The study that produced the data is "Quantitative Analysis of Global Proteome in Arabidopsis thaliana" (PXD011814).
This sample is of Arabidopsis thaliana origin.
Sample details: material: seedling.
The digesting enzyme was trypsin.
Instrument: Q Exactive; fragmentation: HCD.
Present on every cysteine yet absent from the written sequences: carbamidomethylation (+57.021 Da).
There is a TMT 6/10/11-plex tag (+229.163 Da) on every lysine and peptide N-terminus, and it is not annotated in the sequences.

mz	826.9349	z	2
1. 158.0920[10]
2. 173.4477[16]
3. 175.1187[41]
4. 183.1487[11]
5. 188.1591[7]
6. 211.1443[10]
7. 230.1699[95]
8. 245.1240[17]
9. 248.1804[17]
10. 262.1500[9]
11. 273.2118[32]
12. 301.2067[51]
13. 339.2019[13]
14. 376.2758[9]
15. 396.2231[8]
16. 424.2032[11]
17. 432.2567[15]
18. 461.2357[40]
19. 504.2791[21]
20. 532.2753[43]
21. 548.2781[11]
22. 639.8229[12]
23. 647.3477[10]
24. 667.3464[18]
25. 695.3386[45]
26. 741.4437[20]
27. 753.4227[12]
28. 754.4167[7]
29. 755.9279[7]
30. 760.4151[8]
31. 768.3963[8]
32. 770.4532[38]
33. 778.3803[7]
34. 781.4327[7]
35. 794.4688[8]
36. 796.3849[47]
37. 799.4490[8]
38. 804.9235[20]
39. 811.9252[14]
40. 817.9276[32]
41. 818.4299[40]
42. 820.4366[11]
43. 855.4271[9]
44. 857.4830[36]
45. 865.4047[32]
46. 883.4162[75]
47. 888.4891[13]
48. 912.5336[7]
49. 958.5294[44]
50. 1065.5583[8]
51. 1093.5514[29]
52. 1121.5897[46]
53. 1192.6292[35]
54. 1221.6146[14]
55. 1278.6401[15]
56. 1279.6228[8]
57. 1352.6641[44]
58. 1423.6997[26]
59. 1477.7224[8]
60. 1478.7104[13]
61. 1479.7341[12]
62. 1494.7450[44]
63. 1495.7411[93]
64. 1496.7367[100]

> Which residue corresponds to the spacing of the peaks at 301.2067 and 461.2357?
With a residue mass of 160.0306, cysteine (C) with carbamidomethylation matches the gap of 160.0290.

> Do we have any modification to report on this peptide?
No, nothing to report.

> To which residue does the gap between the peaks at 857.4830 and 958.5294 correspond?
The distance between the peaks is 101.0464, which fits the residue mass of threonine (T), 101.0477.

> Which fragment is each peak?
175.1187 (y1) | 262.1500 (y2) | 432.2567 (y4) | 770.4532 (y7) | 857.4830 (y8) | 958.5294 (y9) | 1121.5897 (y10) | 1192.6292 (y11) | 1352.6641 (y12) | 301.2067 (b1) | 461.2357 (b2) | 532.2753 (b3) | 695.3386 (b4) | 796.3849 (b5) | 883.4162 (b6) | 1093.5514 (b8) | 1221.6146 (b9) | 1278.6401 (b10) | 158.0920 (y1-NH3) | 245.1240 (y2-NH3) | 753.4227 (y7-NH3) | 778.3803 (b5-H2O) | 865.4047 (b6-H2O) | 273.2118 (a1) | 504.2791 (a3) | 667.3464 (a4) | 855.4271 (a6) | 1065.5583 (a8) | 817.9276 (parent-H2O²⁺) | 818.4299 (parent-NH3²⁺) | 183.1487 (int. PL-CO) | 211.1443 (int. PL) | 339.2019 (int. PLQ) | 396.2231 (int. PLQG) | 230.1699 (whole tag)

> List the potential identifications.
ACAYTSPLQGISR
Reliability: near certain